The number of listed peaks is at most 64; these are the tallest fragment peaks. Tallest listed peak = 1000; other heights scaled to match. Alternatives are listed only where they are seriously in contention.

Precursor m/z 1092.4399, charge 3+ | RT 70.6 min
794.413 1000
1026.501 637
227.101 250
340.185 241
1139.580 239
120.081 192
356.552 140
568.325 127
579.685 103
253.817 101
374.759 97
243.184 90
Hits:
  GDMS[+79.9663]DEDDENEFFDAPEIITMPENLGHK [0.60]
Neutral mass: 3274.298 Da
Ion assignments:
imm F 120.081
int. PE 227.101
y6-H2O^2 340.185
y5 568.325
y7 794.413
y9 1026.501
y10 1139.580

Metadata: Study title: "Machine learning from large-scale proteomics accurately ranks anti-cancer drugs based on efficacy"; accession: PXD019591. The sample derives from Homo sapiens. The sample: material: cancer cell line. The enzyme used for digestion was trypsin. MS used: Q Exactive Plus.